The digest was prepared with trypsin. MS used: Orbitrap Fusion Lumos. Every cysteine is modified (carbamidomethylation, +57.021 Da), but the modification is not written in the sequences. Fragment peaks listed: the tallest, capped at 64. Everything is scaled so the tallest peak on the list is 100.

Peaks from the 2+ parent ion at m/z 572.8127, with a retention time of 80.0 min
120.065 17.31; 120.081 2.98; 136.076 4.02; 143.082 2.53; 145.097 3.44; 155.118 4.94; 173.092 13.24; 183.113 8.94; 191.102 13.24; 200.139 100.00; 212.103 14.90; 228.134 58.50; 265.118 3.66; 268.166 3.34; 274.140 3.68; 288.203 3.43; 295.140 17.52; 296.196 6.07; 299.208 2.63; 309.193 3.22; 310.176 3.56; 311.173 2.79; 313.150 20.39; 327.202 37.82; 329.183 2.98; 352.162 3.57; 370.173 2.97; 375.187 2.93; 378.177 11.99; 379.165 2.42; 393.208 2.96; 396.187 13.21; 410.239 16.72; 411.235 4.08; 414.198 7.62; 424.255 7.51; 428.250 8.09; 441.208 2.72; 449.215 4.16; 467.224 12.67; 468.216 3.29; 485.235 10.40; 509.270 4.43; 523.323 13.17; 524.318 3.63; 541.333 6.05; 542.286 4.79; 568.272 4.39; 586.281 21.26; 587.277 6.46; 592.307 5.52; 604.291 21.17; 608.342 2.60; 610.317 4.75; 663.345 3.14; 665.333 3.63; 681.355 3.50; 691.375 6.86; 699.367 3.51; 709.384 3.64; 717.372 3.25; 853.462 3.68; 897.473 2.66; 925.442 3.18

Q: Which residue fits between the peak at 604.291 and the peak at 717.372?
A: A difference of 113.081 is observed; it matches leucine or isoleucine (L/I), residue mass 113.084.

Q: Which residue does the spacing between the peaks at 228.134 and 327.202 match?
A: That is a gap of 99.068, so it matches valine (V) (residue mass 99.068).

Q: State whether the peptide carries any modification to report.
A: No modification to report.

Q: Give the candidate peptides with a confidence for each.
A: NLVTLPNTTAT (confidence 0.99)

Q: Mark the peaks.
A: y1 (120.065), y2 (191.102), y6 (604.291), y7 (717.372), b2 (228.134), b3 (327.202), b4 (428.250), b5 (541.333), y2-H2O (173.092), y3-H2O (274.140), y4-H2O (375.187), y6-H2O (586.281), y7-H2O (699.367), b3-H2O (309.193), b3-NH3 (310.176), b4-H2O (410.239), b5-H2O (523.323), a2 (200.139), a3 (299.208), internal PN (212.103), internal PNT-H2O (295.140), internal PNT (313.150), internal PNTT (414.198), internal PNTTA (485.235)

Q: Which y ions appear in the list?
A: y1, y2, y6 and y7.

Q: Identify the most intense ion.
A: At m/z 200.139 the ion is a2, which denotes the first 2 residues (NL), charge 1+, minus CO.